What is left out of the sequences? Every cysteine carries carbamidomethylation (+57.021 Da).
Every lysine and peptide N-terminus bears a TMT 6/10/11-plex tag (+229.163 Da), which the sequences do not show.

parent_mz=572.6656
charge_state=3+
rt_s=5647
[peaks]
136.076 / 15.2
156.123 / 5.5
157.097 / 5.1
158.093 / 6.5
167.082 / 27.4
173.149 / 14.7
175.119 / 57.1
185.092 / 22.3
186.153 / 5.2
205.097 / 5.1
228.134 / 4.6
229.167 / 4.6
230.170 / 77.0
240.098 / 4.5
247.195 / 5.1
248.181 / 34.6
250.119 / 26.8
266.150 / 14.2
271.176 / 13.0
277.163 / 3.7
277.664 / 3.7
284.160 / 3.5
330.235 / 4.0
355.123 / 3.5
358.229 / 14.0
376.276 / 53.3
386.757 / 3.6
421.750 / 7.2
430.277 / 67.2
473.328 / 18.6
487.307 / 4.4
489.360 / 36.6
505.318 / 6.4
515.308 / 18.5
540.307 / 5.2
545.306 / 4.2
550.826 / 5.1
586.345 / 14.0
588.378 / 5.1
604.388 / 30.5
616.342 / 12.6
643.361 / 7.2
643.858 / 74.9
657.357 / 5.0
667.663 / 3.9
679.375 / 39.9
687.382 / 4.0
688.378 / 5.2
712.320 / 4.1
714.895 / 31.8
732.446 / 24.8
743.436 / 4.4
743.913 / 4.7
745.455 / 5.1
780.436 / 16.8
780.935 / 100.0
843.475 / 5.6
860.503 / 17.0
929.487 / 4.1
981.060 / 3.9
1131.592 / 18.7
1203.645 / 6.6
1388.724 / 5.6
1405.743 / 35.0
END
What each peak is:
ion	m/z
cleaved tag	230.170
b8 2+	643.858
y4	430.277
y1	175.119
b9 2+	679.375
b10 2+	714.895
b5 2+	515.308
b7 2+	586.345
b1	358.229
y2-NH3	271.176
y6	616.342
y1-NH3	158.093
b6 2+	550.826
y5	545.306
a1	330.235
y7	687.382
b3 2+	386.757
Sequence: QGKQEAADAALR
Conf.: 0.99
Chemical formula: C67[13C]8H128N20[15N]2O23 | Mass error: +1.0 ppm | Explained intensity: 41% | Bonds covered: 9 of 11 | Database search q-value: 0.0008 | From protein: Double-stranded RNA-specific adenosine deaminase (ADAR, P55265) | Position in protein: 779-790 | Protein's organism: Homo sapiens | Neutral mass: 1714.975 Da | Residues whose order the peaks leave open: G2-K3, Q4-E5

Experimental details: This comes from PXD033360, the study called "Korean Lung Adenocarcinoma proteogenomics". The sample was sourced from Homo sapiens. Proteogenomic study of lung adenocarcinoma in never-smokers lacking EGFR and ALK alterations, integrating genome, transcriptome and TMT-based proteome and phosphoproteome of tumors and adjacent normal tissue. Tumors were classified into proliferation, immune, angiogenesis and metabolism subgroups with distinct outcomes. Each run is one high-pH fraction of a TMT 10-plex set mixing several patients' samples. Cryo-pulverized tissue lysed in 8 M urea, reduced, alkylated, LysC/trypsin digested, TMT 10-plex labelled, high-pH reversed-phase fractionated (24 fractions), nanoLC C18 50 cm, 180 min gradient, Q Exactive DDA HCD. Experimental condition: material: lung tissue; clinical group: never-smoker lung adenocarcinoma without EGFR or ALK alteration; extract: tryptic peptides, high-pH reversed-phase fraction, global proteome; fraction: 13. Cleaved with trypsin. MS/MS on Q Exactive, fragmentation by HCD.